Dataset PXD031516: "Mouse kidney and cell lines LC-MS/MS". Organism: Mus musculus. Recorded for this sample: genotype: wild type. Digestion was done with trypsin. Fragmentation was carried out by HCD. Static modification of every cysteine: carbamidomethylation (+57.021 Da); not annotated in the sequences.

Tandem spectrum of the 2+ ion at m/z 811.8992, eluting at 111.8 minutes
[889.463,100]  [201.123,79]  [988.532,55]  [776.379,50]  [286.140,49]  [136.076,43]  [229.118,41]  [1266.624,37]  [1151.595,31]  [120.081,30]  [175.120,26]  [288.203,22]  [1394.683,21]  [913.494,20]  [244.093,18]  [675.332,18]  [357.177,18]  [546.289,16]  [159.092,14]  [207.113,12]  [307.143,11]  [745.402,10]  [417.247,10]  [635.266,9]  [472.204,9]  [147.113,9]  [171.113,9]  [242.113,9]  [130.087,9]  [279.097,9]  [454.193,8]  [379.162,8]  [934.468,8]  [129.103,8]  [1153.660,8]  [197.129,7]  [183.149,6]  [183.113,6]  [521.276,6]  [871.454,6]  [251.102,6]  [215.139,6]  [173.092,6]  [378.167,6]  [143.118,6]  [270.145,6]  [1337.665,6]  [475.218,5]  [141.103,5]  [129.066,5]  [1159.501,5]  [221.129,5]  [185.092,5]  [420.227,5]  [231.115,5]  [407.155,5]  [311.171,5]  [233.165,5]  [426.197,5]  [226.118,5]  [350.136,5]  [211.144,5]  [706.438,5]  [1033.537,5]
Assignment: DLGADYVLTEEELR
Estimated confidence: almost certain
Formula: C70H111N17O27 | Monoisotopic mass: 1621.7835 Da | Precursor error: +0.2 ppm | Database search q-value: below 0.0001 | From protein: Enoyl-[acyl-carrier-protein] reductase, mitochondrial (Mecr, Q9DCS3) | Organism: Mus musculus | Order not shown by the fragments: D1-L2
Fragment assignments: 889.46 [y7]; 201.12 [a2]; 988.53 [y8]; 776.38 [y6]; 286.14 [b3]; 136.08 [Y immonium]; 229.12 [b2]; 1266.62 [y10]; 1151.60 [y9]; 175.12 [y1]; 288.20 [y2]; 1394.68 [y12]; 244.09 [internal-GAD]; 675.33 [y5]; 357.18 [b4]; 546.29 [y4]; 417.25 [y3]; 635.27 [b6]; 472.20 [b5]; 171.11 [internal-LG]; 279.10 [internal-DY]; 454.19 [b5-H2O]; 197.13 [internal-LT-H2O]; 871.45 [y7-H2O]; 251.10 [internal-DY-CO]; 215.14 [internal-LT]; 378.17 [internal-DYV]; 143.12 [internal-LG-CO]; 1337.67 [y11]; 129.07 [internal-GA]; 407.16 [internal-GADY]; 350.14 [internal-ADY]